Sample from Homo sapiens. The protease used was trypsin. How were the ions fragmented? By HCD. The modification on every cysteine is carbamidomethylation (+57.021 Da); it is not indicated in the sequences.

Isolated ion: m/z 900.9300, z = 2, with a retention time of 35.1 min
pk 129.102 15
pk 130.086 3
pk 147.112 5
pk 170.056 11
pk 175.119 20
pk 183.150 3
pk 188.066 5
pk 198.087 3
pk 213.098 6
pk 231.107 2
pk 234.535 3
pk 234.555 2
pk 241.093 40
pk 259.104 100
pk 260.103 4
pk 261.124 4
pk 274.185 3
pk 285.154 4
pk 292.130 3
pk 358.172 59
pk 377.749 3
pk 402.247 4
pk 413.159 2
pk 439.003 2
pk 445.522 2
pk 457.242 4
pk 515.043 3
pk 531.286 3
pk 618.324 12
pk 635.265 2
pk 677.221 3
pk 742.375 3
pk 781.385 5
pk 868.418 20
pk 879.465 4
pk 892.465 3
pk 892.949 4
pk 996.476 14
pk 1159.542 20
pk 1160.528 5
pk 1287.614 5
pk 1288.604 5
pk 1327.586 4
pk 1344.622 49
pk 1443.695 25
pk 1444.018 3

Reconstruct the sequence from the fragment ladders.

Since the precursor at m/z 900.9300 has charge 2+, its neutral mass is 1799.845 Da.

Stepping through the y ions from the C-terminus, beginning from water plus a proton (19.018):
y1 175.119: +156.101 = R
y2 274.185: +99.066 = V
y3 402.247: +128.062 = Q
y4 531.286: +129.039 = E
y5 618.324: +87.038 = S
y6 781.385: +163.061 = Y
y7 868.418: +87.033 = S
y8 996.476: +128.058 = Q
y9 1159.542: +163.066 = Y
y11 1344.622: +185.080 = tentatively A + N, or G + Q, order unknown
y12 1443.695: +99.073 = V
Going from the last y ion to the whole peptide (MH+): 357.16 = a gap that this step does not resolve

b series | from N-terminus | start H+ (1.007):
b ion 188.066: +187.059 = a gap that this step does not resolve
b ion 259.104: +71.038 = A
b ion 358.172: +99.068 = V
b ion 457.242: +99.070 = V

So far the sequence reads [gap 187.059]AVV[gap 185.080]YQSYSEQVR, with masses in place of the unread parts.

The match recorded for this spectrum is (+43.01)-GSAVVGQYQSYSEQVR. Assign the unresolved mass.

187.059: (+43.01)-GS, 187.059 by calculation
185.080: GQ, 185.080 by calculation
The whole peptide comes to 1799.844 Da, against 1799.845 measured.

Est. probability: 99%
Assignments:
- b2-18, 170.06
- y1, 175.12
- b2, 188.07
- a3, 231.11
- b3-18, 241.09
- b3, 259.10
- y2, 274.19
- int. VGQ, 285.15
- int. QY, 292.13
- b4, 358.17
- y3, 402.25
- b5, 457.24
- y4, 531.29
- y5, 618.32
- y6, 781.39
- y7, 868.42
- y8, 996.48
- y9, 1159.54
- y11-17, 1327.59
- y11, 1344.62
- y12, 1443.70